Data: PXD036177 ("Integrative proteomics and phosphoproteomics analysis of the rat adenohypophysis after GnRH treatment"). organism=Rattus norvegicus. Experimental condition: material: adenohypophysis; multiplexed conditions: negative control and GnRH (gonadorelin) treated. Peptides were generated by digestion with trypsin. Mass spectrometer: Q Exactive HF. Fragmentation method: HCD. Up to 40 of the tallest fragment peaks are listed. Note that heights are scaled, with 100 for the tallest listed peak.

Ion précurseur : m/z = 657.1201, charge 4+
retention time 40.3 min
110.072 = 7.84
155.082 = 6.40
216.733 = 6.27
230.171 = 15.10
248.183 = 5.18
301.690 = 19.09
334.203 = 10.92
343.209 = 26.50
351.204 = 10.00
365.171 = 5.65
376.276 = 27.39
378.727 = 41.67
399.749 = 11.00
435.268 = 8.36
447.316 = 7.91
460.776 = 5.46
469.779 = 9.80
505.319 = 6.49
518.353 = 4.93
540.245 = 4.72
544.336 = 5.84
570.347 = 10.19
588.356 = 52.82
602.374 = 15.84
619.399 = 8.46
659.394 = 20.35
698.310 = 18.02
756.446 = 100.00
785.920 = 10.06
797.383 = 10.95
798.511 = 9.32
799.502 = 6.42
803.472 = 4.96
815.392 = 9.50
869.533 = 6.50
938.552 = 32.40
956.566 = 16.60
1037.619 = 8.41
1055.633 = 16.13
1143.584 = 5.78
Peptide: (+229.16)-TVGTPIASVPGSTNTGTVPGPEK(+229.16)
Posterior probability: 85%
Other contenders: n/a
PTMs: a TMT 6/10/11-plex tag on the N-terminus and a TMT 6/10/11-plex tag on K23
Elemental formula: C109[13C]8H195N27[15N]2O38
Calculated mass: 2624.4427 Da
Precursor error: +3.3 ppm
Bonds covered: 9 of 22
From protein: 26S proteasome non-ATPase regulatory subunit 1 (Psmd1, O88761)
Protein positions: 270-292
Taxon: Rattus norvegicus
Neutral mass: 2624.451 Da
Order not fixed by the main ion series: T1-T4, P5-A7, P10-V18
Fragment annotation: 756.446 y5+; 588.356 b4+; 378.727 y5++; 938.552 b8-H2O+; 376.276 y1+; 659.394 y4+; 301.690 y3++; 956.566 b8+; 1055.633 b9+; 602.374 y3+; 230.171 whole tag; 570.347 b4-H2O+; 785.920 y14++; 351.204 VPGP internal; 469.779 y7-H2O++; 1037.619 b9-H2O+; 869.533 b7+; 505.319 y2+; 155.082 PG internal